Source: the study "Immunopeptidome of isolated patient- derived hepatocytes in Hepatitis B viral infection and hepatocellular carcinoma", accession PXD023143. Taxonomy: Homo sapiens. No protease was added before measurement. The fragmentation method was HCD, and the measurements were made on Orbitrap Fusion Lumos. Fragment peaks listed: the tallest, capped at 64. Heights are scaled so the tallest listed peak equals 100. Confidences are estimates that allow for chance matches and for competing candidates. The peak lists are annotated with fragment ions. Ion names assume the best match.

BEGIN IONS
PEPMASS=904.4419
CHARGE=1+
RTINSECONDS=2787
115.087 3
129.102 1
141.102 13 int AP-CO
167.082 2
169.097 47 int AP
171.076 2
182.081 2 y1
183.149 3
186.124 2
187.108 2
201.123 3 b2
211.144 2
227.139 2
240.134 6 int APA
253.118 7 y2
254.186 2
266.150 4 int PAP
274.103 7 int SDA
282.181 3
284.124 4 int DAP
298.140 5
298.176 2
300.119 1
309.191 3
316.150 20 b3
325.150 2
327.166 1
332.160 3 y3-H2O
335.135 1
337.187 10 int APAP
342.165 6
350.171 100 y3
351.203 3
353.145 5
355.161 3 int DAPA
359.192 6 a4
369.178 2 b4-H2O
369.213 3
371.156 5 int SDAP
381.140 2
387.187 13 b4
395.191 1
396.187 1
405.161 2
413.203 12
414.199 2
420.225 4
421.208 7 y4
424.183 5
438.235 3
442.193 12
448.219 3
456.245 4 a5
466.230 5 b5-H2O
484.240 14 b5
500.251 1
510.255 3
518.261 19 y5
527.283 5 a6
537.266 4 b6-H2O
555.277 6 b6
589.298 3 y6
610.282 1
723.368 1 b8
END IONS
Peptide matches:
1. ISDAPAPAY, probability 0.99
Modified residues: none | Molecular formula: C41H61N9O14 | Calculated mass: 903.4338 Da | Precursor error: +0.9 ppm | From protein: Receptor expression-enhancing protein 4 (REEP4, Q9H6H4) | Position in protein: 159-167 | Species: Homo sapiens | Order taken from the database: I1-S2